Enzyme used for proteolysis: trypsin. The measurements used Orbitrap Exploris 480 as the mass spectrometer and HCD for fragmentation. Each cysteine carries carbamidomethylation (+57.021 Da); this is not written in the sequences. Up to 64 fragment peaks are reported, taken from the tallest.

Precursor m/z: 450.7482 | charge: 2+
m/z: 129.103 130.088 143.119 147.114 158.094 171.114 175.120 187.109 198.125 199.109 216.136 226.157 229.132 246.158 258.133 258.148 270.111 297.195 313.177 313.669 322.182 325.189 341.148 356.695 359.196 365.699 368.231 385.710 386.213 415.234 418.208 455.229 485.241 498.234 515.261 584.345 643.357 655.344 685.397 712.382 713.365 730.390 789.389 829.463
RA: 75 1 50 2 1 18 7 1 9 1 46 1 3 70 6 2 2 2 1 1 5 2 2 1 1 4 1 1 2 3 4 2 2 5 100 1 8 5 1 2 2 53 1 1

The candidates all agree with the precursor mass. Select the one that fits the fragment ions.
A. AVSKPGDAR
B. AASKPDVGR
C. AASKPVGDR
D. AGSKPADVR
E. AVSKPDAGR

Best fit: A
b and y ions with a match: 14 for A, 3 for B, 3 for C, 4 for D and 12 for E.

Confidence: very strong
Assignments: 515.261: y5; 246.158: y2; 730.390: y7; 143.119: a2; 216.136: internal SK; 171.114: b2; 198.125: internal SK-H2O; 643.357: y6; 175.120: y1; 258.133: y5 2+; 498.234: y5-NH3; 322.182: y6 2+; 655.344: b7; 418.208: y4; 365.699: y7 2+; 415.234: y8 2+; 229.132: y2-NH3; 712.382: y7-H2O; 270.111: internal PGD; 713.365: y7-NH3; 341.148: internal PGDA; 258.148: b3; 368.231: b4-H2O; 313.669: y6-NH3 2+; 829.463: y8; 313.177: y6-H2O 2+; 187.109: internal VS; 226.157: internal KP; 356.695: y7-H2O 2+; 158.094: y1-NH3